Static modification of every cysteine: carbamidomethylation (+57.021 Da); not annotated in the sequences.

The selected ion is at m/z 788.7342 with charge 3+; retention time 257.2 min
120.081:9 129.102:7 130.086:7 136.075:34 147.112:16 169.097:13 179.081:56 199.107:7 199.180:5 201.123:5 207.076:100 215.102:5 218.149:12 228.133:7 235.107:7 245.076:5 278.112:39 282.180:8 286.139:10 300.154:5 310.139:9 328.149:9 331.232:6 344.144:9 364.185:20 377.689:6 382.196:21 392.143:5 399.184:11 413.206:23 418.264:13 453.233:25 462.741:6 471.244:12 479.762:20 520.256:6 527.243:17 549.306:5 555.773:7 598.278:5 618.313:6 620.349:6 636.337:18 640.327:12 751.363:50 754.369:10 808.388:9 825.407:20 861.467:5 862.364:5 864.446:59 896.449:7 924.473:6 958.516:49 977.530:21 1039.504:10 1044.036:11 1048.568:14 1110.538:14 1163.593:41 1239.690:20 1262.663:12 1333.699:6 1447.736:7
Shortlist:
1) (carb)-YAPTEAQLNAVDALIDSMSLAK (90%)
PTMs: carbamylation on the N-terminus
Chemical formula: C102H166N26O36S
Theoretical neutral mass: 2363.1679 Da
Explained intensity: 64%
Cleavages seen: 16 of 21
Protein: X-ray repair cross-complementing protein 5 (XRCC5, P13010)
Organism: Homo sapiens
Precursor neutral mass: 2363.181 Da
Stretches of unproven order: P3-L8
Assignments:
129.102	y1-H2O
130.086	y1-NH3
136.075	immonium Y
147.112	y1
169.097	AP internal
179.081	a1
199.107	PT internal
201.123	y2-NH3
207.076	b1
215.102	VD internal
218.149	y2
228.133	LN internal
278.112	b2
286.139	AVD internal
300.154	DAL internal
310.139	PTE-H2O internal
328.149	PTE internal
331.232	y3
399.184	APTE internal
418.264	y4
527.243	PTEAQ internal
549.306	y5
636.337	y6
640.327	PTEAQL internal
751.363	y7
864.446	y8
977.530	y9
1044.036	y20^2
1048.568	y10
1163.593	y11
1262.663	y12
1333.699	y13
1447.736	y14

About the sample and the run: Origin (species): Homo sapiens. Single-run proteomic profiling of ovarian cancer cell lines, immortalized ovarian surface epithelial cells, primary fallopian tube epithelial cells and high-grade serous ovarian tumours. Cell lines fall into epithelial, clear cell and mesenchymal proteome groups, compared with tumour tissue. The peptides result from digestion with trypsin. For these spectra the fragmentation method was HCD.